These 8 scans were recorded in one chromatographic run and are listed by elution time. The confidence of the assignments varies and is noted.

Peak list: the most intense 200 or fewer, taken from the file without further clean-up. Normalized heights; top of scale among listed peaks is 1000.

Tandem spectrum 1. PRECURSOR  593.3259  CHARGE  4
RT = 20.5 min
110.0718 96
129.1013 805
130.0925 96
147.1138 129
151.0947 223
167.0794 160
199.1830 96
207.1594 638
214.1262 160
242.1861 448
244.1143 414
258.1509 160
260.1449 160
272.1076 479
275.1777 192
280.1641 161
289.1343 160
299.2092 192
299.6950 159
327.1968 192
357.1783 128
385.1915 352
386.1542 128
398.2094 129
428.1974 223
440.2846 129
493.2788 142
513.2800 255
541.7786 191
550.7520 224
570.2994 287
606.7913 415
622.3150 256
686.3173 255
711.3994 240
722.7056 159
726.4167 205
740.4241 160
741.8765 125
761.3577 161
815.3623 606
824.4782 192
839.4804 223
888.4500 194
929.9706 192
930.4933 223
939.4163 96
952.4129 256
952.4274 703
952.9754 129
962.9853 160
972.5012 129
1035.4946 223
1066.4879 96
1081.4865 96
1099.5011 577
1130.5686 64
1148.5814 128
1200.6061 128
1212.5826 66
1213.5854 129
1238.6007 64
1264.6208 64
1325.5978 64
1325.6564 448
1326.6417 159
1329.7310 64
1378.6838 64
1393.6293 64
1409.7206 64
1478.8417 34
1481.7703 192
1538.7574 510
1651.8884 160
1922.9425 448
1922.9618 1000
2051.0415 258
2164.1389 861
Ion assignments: none made
Peptide call: no reliable match

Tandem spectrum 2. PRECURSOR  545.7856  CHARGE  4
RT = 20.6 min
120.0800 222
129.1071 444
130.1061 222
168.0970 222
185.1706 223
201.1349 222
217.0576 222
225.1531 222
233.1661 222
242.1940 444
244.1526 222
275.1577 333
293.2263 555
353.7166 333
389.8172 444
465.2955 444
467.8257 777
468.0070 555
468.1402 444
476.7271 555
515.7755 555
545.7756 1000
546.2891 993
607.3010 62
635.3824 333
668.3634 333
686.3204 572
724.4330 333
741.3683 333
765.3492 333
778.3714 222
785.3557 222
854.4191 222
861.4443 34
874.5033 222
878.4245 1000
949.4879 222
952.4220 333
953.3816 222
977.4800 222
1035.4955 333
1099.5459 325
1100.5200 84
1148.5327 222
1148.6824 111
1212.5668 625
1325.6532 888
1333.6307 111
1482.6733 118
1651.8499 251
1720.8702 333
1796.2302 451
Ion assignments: none made
Peptide call: unknown

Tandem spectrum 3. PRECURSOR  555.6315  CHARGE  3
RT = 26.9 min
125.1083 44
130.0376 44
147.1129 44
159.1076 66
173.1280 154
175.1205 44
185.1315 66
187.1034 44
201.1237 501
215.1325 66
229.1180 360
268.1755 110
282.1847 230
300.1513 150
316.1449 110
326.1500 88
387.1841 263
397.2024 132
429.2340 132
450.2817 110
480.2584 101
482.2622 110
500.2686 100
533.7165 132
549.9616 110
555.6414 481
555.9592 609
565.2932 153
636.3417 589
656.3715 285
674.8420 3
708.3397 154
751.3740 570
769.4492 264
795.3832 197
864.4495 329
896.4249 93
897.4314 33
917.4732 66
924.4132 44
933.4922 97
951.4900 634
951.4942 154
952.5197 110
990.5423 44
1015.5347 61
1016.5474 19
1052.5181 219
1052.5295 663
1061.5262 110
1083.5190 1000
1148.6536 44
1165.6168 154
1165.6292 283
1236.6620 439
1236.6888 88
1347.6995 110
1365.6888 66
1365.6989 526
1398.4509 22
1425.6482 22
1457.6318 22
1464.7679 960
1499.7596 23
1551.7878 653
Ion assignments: none made
Peptide call: no confident match

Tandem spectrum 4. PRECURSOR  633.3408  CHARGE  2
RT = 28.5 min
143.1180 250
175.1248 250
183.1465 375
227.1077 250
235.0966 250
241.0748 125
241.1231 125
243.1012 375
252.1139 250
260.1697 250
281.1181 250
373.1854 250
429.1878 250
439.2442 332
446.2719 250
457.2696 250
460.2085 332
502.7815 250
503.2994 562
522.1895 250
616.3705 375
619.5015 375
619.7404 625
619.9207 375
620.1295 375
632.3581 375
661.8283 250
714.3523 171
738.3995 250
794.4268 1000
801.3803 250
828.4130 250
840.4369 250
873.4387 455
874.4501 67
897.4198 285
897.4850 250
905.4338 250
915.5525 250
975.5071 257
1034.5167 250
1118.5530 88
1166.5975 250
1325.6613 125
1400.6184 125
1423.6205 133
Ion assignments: none made
Peptide call: not identified

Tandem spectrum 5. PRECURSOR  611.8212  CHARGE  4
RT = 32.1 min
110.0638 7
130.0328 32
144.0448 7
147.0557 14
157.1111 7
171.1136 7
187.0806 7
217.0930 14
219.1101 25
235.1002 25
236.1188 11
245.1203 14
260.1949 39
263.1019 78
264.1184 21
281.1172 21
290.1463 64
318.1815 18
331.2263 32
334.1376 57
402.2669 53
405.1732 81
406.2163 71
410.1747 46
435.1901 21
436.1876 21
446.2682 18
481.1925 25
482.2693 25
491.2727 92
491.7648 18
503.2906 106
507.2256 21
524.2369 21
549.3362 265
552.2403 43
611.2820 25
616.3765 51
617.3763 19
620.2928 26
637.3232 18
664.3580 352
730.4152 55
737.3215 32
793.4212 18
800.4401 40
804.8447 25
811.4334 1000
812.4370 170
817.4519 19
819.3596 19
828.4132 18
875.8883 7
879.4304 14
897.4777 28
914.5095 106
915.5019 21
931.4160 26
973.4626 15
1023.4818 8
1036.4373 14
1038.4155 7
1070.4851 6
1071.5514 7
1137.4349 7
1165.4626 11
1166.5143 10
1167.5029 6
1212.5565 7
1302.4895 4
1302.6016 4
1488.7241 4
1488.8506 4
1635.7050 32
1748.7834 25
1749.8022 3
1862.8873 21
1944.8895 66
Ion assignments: none made
Peptide call: no peptide assigned

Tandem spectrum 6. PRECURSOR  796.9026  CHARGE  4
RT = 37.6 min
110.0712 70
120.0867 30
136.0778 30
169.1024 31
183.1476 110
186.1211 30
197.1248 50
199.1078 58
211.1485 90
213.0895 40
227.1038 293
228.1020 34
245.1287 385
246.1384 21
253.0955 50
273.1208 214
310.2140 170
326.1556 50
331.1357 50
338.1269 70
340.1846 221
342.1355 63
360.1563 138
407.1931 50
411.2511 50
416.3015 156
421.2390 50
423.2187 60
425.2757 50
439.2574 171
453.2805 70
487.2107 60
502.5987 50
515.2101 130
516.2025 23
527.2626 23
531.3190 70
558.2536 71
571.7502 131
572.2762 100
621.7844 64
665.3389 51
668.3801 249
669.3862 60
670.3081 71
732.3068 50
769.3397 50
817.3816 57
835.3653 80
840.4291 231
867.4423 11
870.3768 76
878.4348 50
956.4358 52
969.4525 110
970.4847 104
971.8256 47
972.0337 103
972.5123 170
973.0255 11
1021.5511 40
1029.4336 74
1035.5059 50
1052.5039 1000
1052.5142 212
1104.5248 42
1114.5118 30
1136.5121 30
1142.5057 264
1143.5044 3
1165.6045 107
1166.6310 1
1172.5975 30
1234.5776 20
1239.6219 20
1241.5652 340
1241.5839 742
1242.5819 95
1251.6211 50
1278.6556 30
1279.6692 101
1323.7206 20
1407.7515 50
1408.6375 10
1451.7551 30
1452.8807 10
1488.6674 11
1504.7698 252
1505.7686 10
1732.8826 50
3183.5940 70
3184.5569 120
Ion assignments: none made
Peptide call: not identified

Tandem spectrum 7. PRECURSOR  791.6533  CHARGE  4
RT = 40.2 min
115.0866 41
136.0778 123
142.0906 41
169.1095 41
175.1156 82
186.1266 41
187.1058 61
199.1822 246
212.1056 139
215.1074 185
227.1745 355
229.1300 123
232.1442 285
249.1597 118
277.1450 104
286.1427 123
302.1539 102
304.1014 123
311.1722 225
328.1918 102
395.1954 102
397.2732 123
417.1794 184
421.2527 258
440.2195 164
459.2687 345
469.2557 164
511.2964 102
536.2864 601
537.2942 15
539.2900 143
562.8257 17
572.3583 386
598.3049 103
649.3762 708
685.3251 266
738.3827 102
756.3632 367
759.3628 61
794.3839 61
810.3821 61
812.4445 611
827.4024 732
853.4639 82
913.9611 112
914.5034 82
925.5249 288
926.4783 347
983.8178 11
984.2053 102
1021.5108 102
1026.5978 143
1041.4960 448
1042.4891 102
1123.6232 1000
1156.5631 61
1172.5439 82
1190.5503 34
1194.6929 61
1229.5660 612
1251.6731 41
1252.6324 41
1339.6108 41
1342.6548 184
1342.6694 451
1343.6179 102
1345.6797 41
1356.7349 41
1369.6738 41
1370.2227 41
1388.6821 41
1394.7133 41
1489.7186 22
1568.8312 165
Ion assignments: none made
Peptide call: unknown

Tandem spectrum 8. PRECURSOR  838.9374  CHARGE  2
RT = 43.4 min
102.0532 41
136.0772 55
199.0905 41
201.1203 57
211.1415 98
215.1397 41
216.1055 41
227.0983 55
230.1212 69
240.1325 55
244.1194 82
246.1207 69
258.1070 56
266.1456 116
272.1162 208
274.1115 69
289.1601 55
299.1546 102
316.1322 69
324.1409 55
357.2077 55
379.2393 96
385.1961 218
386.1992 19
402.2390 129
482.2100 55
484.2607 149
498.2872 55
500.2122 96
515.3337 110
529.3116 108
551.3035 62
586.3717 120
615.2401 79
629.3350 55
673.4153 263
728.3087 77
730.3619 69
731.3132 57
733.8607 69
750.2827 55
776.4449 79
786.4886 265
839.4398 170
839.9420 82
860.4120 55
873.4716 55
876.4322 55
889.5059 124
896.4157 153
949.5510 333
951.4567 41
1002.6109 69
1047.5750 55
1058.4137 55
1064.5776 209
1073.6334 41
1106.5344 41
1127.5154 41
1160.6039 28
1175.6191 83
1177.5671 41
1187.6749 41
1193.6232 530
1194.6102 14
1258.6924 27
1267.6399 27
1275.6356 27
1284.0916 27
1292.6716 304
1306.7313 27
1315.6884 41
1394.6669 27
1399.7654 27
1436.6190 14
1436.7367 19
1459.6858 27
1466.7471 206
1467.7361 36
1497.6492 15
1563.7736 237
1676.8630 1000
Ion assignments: none made
Peptide call: no peptide assigned

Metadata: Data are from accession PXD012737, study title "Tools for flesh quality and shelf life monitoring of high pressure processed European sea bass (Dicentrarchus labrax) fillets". The biological material was derived from Dicentrarchus labrax. The study tests how high pressure processing (600 MPa, 25 °C, 5 min) affects the quality and shelf life of European sea bass fillets stored at 2 °C, compared with unprocessed control fillets. Label-free SWATH-MS proteomics was run on pooled myofibrillar and sarcoplasmic protein extracts from control and processed fillets after short-term and long-term storage. Sample details: run type: pooled QC. Digested with trypsin. The experiment used TripleTOF 5600 as its mass spectrometer.